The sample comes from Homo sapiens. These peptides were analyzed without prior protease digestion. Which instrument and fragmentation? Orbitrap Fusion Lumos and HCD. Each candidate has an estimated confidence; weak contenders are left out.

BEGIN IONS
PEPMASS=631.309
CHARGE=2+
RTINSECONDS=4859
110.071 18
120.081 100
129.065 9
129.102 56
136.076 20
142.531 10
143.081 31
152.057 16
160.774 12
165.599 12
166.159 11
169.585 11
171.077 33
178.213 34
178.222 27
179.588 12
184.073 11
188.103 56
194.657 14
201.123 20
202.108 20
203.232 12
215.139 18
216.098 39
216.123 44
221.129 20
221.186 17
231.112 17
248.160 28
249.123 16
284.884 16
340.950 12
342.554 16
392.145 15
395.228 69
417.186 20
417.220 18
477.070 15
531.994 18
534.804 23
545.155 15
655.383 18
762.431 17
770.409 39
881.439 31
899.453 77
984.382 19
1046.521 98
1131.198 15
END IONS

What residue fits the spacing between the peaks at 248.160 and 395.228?
With a residue mass of 147.068, phenylalanine (F) matches the gap of 147.068.

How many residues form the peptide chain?
10 residues.

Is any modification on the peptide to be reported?
No modifications to list.

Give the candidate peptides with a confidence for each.
NTFEDFLFTK (99%)

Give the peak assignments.
120.08: imm. F
129.10: y1-H2O
188.10: a2
216.10: b2
221.13: int. TF-CO
231.11: int. TF-H2O
248.16: y2
249.12: int. TF
392.15: int. FED
395.23: y3
655.38: y5
770.41: y6
881.44: y7-H2O
899.45: y7
1046.52: y8

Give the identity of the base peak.
mz=120.081; ion=imm. F; description=the immonium ion of phenylalanine